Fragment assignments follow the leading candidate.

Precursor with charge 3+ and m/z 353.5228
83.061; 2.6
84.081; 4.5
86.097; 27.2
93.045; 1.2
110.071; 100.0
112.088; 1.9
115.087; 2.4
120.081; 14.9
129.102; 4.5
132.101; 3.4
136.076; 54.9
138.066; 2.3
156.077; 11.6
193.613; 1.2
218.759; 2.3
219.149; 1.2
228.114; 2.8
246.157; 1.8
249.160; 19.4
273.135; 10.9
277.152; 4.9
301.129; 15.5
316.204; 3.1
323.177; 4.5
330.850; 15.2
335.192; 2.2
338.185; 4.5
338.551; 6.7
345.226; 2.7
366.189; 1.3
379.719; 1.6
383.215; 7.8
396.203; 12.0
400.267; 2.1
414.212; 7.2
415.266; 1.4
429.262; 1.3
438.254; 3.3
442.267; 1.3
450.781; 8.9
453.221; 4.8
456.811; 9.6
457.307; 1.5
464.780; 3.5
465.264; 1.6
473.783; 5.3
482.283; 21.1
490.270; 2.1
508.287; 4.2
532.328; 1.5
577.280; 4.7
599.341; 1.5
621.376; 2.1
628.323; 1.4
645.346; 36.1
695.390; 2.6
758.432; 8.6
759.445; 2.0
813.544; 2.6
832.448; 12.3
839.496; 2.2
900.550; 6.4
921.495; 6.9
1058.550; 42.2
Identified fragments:
y1 +H: 156.077
y3 +RA: 383.215
y4 +V: 482.283
y5 +Y: 645.346
y5²⁺: 323.177
y6 +L: 758.432
y6²⁺: 379.719
y7 +Y: 921.495
b2 +HY: 301.129
b3 +L: 414.212
b4 +Y: 577.280
b6 +VR: 832.448
y1-H2O: 138.066
y3-NH3: 366.189
y5-NH3: 628.323
b3-H2O: 396.203
a2: 273.135
prec: 1058.550
internal LYVR: 532.328
immonium L/I: 86.097
immonium H: 110.071
immonium R-NH3: 112.088
immonium Y: 136.076
Top candidate: HYLYVRAH (almost certain, 99%)
Elemental formula: C50H71N15O11
Calculated mass: 1057.5457 Da
Mass error: +0.8 ppm
Share of listed intensity explained: 70%
Bond coverage: 7 of 7
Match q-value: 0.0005
Protein's organism: Homo sapiens
Measured neutral mass: 1057.547 Da

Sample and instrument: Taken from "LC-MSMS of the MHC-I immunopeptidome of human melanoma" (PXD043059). Sample: Homo sapiens. The peptides under study were measured in the absence of a protease digestion step. MS/MS acquired on orbitrap.